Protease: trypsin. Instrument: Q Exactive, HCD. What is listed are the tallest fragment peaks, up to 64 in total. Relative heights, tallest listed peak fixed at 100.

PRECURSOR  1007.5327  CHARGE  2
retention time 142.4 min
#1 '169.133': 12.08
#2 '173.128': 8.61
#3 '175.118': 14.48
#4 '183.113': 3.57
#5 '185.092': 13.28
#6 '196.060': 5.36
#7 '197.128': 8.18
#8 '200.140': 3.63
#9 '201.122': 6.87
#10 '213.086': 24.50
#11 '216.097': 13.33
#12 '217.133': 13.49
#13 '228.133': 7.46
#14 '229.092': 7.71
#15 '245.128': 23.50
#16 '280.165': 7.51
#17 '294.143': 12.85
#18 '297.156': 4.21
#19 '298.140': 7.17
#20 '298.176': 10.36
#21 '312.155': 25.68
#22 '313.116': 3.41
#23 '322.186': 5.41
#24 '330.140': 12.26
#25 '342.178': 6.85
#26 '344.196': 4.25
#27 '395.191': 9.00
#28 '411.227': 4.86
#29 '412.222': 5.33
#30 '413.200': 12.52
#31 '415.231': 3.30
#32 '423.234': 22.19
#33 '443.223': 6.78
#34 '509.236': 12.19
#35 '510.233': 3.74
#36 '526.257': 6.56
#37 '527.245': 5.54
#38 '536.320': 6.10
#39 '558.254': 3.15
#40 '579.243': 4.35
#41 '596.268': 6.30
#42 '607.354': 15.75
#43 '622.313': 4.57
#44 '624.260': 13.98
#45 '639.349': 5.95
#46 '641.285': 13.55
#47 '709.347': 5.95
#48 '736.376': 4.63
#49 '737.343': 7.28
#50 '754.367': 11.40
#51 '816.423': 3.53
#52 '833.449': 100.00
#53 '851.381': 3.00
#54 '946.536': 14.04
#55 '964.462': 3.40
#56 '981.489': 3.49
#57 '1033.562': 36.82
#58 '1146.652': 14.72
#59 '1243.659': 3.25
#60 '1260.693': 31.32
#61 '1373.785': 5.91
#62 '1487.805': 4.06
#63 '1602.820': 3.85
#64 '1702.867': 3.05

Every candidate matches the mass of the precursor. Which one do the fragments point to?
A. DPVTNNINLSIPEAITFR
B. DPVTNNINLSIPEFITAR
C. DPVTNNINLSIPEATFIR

A

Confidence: secure, 99%
Marked peaks: 175.12 = y1, 322.19 = y2, 423.23 = y3, 536.32 = y4, 607.35 = y5, 833.45 = y7, 946.54 = y8, 1033.56 = y9, 1146.65 = y10, 1260.69 = y11, 1373.79 = y12, 1487.81 = y13, 213.09 = b2, 312.16 = b3, 413.20 = b4, 527.25 = b5, 641.29 = b6, 754.37 = b7, 981.49 = b9, 816.42 = y7-NH3, 1243.66 = y11-NH3, 294.14 = b3-H2O, 395.19 = b4-H2O, 509.24 = b5-H2O, 624.26 = b6-NH3, 737.34 = b7-NH3, 851.38 = b8-NH3, 964.46 = b9-NH3, 185.09 = a2, 169.13 = int. PV-CO, 173.13 = int. VT-CO, 183.11 = int. VT-H2O, 197.13 = int. PV, 200.14 = int. NI-CO, 201.12 = int. VT, 216.10 = int. TN, 228.13 = int. NI, 229.09 = int. NN, 280.17 = int. PVT-H2O, 298.14 = int. PEA, 298.18 = int. PVT, 330.14 = int. TNN, 342.18 = int. NNI, 443.22 = int. TNNI, 526.26 = int. PVTNN